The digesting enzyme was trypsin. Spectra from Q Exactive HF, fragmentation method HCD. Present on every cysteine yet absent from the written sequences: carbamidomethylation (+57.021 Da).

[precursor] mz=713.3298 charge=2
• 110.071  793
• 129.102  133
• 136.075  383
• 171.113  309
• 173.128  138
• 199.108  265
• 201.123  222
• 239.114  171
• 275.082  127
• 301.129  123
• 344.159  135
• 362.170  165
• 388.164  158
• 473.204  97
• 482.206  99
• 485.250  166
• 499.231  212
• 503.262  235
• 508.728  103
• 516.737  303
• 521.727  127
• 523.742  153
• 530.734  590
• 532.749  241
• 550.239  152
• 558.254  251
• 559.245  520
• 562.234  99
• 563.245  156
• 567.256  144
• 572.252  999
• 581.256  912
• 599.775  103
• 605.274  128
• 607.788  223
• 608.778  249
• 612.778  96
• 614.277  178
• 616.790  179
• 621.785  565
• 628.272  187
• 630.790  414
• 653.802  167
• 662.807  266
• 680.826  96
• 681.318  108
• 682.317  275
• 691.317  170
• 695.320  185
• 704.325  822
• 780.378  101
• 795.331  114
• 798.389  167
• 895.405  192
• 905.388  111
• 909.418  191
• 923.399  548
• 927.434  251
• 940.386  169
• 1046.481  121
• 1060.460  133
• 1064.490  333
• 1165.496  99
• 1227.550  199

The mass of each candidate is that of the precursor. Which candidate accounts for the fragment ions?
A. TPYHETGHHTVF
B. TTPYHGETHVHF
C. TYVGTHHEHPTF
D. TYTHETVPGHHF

A - TPYHETGHHTVF. Matched ions (b and y): 17 for A, 2 for B, 2 for C and 2 for D.

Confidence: confident, 99%
Fragment matches: 110.071 imm H; 136.075 imm Y; 171.113 a2; 173.128 internal-TV-CO; 199.108 b2; 201.123 internal-TV; 239.114 internal-HT; 301.129 internal-YH; 344.159 b3-H2O; 362.170 b3; 485.250 y4-H2O; 499.231 b4; 503.262 y4; 521.727 b9-H2O++; 523.742 y9-H2O++; 530.734 b9++; 532.749 y9++; 572.252 b10-H2O++; 581.256 b10++; 605.274 y10-H2O++; 614.277 y10++; 621.785 b11-H2O++; 628.272 b5; 630.790 b11++; 653.802 y11-H2O++; 662.807 y11++; 704.325 p-H2O++; 780.378 y7-H2O; 798.389 y7; 895.405 a8; 905.388 b8-H2O; 909.418 y8-H2O; 923.399 b8; 927.434 y8; 1046.481 y9-H2O; 1060.460 b9; 1064.490 y9; 1227.550 y10